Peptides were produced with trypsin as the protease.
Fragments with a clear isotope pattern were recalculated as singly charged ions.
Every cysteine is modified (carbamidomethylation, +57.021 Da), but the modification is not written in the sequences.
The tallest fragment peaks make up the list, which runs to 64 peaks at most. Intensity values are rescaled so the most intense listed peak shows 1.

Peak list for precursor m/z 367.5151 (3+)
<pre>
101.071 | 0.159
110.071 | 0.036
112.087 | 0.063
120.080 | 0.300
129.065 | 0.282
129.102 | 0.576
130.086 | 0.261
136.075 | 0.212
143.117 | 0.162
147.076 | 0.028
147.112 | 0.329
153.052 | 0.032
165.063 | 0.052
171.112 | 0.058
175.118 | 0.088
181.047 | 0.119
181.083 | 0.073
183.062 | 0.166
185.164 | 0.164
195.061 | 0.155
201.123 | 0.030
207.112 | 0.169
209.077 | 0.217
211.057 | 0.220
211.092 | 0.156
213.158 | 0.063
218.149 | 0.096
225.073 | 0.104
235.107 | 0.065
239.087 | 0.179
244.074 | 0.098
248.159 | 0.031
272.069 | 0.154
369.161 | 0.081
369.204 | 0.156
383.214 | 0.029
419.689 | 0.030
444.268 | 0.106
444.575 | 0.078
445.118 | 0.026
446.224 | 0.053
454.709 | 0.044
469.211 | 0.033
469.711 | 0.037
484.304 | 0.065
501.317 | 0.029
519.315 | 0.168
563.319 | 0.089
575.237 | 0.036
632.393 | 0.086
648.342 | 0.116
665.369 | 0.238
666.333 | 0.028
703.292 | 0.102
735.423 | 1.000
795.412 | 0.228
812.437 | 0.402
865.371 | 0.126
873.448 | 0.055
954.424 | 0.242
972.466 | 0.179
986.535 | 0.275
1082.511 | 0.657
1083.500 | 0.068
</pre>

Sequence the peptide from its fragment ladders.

Given a precursor m/z of 367.5151 and a charge of 3+, the neutral mass equals 1099.523 Da.

With water plus a proton (19.018) as the starting point, the y ladder from the C-terminus reads:
y1 147.112: +128.094 = K
y2 218.149: +71.037 = A
y 665.369: +447.220 = residues left unassigned
y 812.437: +147.068 = F
y 972.466: +160.029 = C(+57.02)
Remainder from the last y ion to MH+: 128.06 = Q

From these steps alone: QCF[447.220 Da]AK.

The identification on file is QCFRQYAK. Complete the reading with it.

447.220 Da is RQY, whose residues add up to 447.223.
Its calculated mass is 1099.523 Da, and the precursor gives 1099.523.

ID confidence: 99%
Fragment matches: y1-H2O (129.102); y6 (812.437); y1 (147.112); imm(F) (120.080); y1-NH3 (130.086); b7 (954.424); y5 (665.369); y6-NH3 (795.412); imm(Y) (136.075); y7 (972.466); a1 (101.071); b2-NH3 (272.069); b6-H2O (865.371); y5-NH3 (648.342); b5-NH3 (703.292); y2 (218.149); imm(R-NH3) (112.087); b4-NH3 (575.237); y2-NH3 (201.123)